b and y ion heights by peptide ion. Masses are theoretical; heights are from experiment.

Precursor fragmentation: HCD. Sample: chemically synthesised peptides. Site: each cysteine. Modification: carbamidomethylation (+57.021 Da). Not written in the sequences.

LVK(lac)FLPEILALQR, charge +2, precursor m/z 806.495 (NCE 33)
175.12 4% y1 | 213.16 4% b2 | 303.18 2% y2 | 413.28 31% b3 | 416.26 2% y3 | 470.28 2% y8^2
487.30 4% y4 | 526.83 1% y9^2 | 560.34 7% b4 | 600.38 4% y5 | 655.41 1% b11^2 | 673.43 1% b5
713.47 6% y6 | 842.51 2% y7 | 939.56 100% y8 | 1052.65 26% y9 | 1199.71 32% y10 | 1399.83 9% y11

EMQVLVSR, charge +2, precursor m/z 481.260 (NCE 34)
175.12 29% y1 | 237.66 2% y4^2 | 261.09 5% b2 | 262.15 33% y2 | 361.22 42% y3 | 389.15 7% b3
474.30 100% y4 | 573.37 72% y5 | 701.43 50% y6 | 832.47 3% y7

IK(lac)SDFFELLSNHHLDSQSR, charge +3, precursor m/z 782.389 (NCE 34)
175.12 39% y1 | 201.12 13% b3^2 | 262.15 13% y2 | 314.21 55% b2 | 390.21 10% y3 | 401.24 17% b3
421.71 6% y7^2 | 477.24 91% y4 | 490.24 13% y8^2 | 516.27 7% b4 | 547.26 6% y9^2 | 590.78 16% y10^2
592.27 40% y5 | 647.32 18% y11^2 | 703.86 15% y12^2 | 705.35 47% y6 | 768.38 18% y13^2 | 841.92 30% y14^2
842.41 100% y7 | 915.45 25% y15^2 | 939.45 8% b7 | 972.96 23% y16^2 | 979.47 45% y8 | 1016.48 71% y17^2
1093.51 29% y9 | 1116.54 20% y18^2 | 1165.61 11% b9 | 1180.55 82% y10 | 1252.65 12% b10 | 1293.63 54% y11
1406.71 23% y12 | 1535.76 16% y13 | 1682.82 5% y14

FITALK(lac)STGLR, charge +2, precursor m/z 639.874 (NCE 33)
175.12 28% y1 | 261.16 100% b2 | 288.20 9% y2 | 533.30 10% y5 | 733.42 7% y6 | 846.50 11% y7
1018.59 28% y9

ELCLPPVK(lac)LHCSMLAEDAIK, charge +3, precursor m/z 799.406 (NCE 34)
147.11 100% y1 | 243.13 54% b2 | 260.20 29% y2 | 575.30 17% y5 | 1783.91 17% y15

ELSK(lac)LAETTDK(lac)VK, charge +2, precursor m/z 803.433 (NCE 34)
147.11 15% y1 | 243.13 25% b2 | 246.18 6% y2 | 330.17 5% b3 | 446.30 23% y3 | 530.28 7% b4
561.32 10% y4 | 643.37 3% b5 | 662.37 18% y5 | 763.42 32% y6 | 892.46 32% y7 | 963.50 100% y8
1076.58 58% y9 | 1160.57 4% b10 | 1276.70 8% y10 | 1363.73 11% y11

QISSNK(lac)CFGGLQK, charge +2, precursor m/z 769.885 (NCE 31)
147.11 100% y1 | 242.15 19% b2 | 275.17 7% y2 | 329.18 4% b3 | 445.28 2% y4 | 502.30 15% y5
530.26 1% b5 | 547.75 3% b9^2 | 576.26 3% b10^2 | 649.37 5% y6 | 730.37 3% b6 | 809.40 11% y7
1151.52 9% b10

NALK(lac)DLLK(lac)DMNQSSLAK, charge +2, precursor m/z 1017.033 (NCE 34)
147.11 16% y1 | 186.09 52% b2 | 218.15 20% y2 | 299.17 75% b3 | 331.23 9% y3 | 418.27 20% y4
499.29 18% b4 | 505.30 34% y5 | 597.30 8% y10^2 | 614.31 26% b5 | 633.36 16% y6 | 710.38 8% y12^2
727.40 32% b6 | 747.40 34% y7 | 840.48 30% b7 | 878.44 38% y8 | 993.47 78% y9 | 1193.58 100% y10
1306.67 64% y11 | 1419.75 28% y12 | 1534.78 48% y13 | 1734.89 23% y14

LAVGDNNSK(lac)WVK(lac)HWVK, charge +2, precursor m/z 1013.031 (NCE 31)
147.11 47% y1 | 185.13 39% b2 | 246.18 22% y2 | 284.20 9% b3 | 341.22 100% b4 | 432.26 49% y3
569.32 36% y4 | 627.85 10% y8^2 | 728.88 7% b12^2 | 769.44 41% y5 | 771.36 19% b8 | 785.41 8% y11^2
797.40 19% b13^2 | 842.93 12% y12^2 | 868.50 21% y6 | 871.44 20% y13^2 | 920.97 17% y14^2 | 939.98 5% b15^2
956.49 26% y15^2 | 971.48 12% b9 | 1054.58 26% y7 | 1157.56 6% b10 | 1254.70 15% y8 | 1256.63 9% b11
1341.73 8% y9 | 1569.82 4% y11 | 1684.84 2% y12 | 1741.87 1% y13 | 1840.93 2% y14